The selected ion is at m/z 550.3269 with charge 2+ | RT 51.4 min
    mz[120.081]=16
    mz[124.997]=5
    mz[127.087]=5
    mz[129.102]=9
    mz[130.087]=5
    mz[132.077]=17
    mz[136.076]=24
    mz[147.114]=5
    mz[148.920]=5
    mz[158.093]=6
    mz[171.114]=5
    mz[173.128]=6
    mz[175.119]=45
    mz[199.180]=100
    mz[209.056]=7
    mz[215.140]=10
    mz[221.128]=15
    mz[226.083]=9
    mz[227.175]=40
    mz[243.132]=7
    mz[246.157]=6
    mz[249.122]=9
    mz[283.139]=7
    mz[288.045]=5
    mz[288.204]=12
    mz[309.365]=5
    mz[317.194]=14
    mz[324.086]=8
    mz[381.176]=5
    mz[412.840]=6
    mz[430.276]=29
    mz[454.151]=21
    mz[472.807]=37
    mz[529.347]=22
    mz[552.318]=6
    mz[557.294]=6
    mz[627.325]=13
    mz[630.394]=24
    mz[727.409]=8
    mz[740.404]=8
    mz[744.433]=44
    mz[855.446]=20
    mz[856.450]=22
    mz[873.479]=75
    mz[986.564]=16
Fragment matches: y1-NH3+ at 158.093, y1+ at 175.119, a2+ at 199.180, int. LE-CO at 215.140, b2+ at 227.175, int. LE at 243.132, y2+ at 246.157, y3+ at 317.194, y4+ at 430.276, y5+ at 529.347, y6+ at 630.394, y7-NH3+ at 727.409, y7+ at 744.433, y8-NH3+ at 856.450, y8+ at 873.479, y9+ at 986.564
Shortlist:
#1 LLENTVIAAR - 99%
Matched intensity: 61%; Cleavages seen: 9 of 9; From protein: C-1-tetrahydrofolate synthase, cytoplasmic (PTSG_09498, F2UL65); Order taken from the database: none

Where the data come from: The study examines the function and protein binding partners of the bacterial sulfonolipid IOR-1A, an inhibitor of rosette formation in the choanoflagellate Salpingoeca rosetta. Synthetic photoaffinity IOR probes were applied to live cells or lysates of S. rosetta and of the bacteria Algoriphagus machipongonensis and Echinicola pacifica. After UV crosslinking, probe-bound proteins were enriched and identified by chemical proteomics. Photoaffinity probe (7.5 µM) labelling with UV crosslinking, then click chemistry to biotin-TAMRA. Streptavidin enrichment with on-bead trypsin/Lys-C digestion, or in-gel digestion. Nano-LC on a 50 cm C18 column, DDA on Q Exactive Plus/HF. The digesting enzyme was trypsin.